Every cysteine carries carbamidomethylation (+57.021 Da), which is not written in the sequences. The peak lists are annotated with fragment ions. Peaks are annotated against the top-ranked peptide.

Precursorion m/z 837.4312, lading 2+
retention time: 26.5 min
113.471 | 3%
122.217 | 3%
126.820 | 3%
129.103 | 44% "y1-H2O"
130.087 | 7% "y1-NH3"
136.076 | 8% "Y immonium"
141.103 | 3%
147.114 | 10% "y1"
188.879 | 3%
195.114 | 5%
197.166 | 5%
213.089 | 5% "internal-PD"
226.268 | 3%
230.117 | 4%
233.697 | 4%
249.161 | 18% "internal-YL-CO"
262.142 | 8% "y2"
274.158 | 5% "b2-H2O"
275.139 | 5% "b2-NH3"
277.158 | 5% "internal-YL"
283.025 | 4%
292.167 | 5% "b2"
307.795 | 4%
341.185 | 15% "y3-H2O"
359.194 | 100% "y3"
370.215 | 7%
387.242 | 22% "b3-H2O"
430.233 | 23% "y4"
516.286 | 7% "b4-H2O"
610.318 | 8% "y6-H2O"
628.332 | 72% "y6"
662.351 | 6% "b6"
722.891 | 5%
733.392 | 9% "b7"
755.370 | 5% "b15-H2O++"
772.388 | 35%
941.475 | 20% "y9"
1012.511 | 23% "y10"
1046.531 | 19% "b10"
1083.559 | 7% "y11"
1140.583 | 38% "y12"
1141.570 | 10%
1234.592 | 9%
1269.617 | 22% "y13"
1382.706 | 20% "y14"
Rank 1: KYLEGAAGQQPTAPDK (99%)
PTMs: none
Formula: C73H116N20O25
Error: +3.5 ppm
Bonds covered: 11 of 15
Organism: Homo sapiens

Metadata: The biological material was derived from Homo sapiens. The method of fragmentation was HCD.